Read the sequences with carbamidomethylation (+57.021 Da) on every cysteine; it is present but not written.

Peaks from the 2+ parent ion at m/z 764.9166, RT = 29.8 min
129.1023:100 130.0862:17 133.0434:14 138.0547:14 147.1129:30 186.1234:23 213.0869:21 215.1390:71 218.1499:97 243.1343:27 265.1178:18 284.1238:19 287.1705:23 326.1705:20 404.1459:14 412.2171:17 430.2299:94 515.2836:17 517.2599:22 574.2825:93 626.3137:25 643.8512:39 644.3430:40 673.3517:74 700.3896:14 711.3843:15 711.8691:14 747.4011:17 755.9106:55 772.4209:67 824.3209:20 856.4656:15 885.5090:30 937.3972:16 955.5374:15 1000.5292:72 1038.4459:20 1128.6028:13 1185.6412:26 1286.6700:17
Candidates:
  ELTGKDIVVGSPDAK, 99%
Formula: C66H113N17O24
Precursor error: +2.8 ppm
Bonds covered: 12 of 14
Precursor neutral mass: 1527.819 Da
Order taken from the database: G4-K5, P12-D13
Assigned peaks: y1-H2O (129.1023), y1-NH3 (130.0862), y1 (147.1129), int GK (186.1234), int PD (213.0869), a2 (215.1390), y2 (218.1499), b2 (243.1343), int PDA (284.1238), int TGK (287.1705), b3-H2O (326.1705), y4-H2O (412.2171), y4 (430.2299), y5 (517.2599), y6 (574.2825), b6-H2O (626.3137), y13^2 (643.8512), y7 (673.3517), y14^2 (700.3896), precursor-H2O^2 (755.9106), y8 (772.4209), b8 (856.4656), y9 (885.5090), b9 (955.5374), y10 (1000.5292), y12 (1185.6412)

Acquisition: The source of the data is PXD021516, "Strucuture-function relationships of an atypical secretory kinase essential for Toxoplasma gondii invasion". Sample: Toxoplasma gondii GT1. Digest: trypsin. Analysis was carried out on Q Exactive Plus.